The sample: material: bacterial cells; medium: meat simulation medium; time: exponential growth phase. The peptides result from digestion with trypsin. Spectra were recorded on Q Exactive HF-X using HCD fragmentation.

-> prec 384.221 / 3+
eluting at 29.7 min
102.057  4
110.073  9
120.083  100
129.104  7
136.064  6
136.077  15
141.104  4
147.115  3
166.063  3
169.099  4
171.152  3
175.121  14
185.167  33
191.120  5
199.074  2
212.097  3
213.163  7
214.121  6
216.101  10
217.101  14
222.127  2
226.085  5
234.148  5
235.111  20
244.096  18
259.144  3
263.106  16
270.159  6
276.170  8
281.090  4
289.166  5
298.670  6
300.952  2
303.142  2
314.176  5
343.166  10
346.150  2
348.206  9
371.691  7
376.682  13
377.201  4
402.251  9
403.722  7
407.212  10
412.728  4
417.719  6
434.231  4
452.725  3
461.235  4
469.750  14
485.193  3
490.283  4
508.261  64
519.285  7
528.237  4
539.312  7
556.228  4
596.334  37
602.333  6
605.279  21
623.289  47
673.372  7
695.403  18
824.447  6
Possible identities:
1. IVNEVGHINR (confidence 0.99)
Formula: C49H83N17O15; Cleavages seen: 9 of 9; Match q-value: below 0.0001; Neutral mass: 1149.641 Da; Order not fixed by the main ion series: none
Peak annotations:
y1 175.121
y2 289.166
y3 402.251
y4 539.312
y4²⁺ 270.159
y5 596.334
y5²⁺ 298.670
y6 695.403
y6²⁺ 348.206
y7 824.447
y7²⁺ 412.728
y8²⁺ 469.750
y9²⁺ 519.285
b2 213.163
y7-H2O²⁺ 403.722
y8-NH3²⁺ 461.235
a2 185.167
internal-VNE 343.166
immonium E 102.057
immonium H 110.073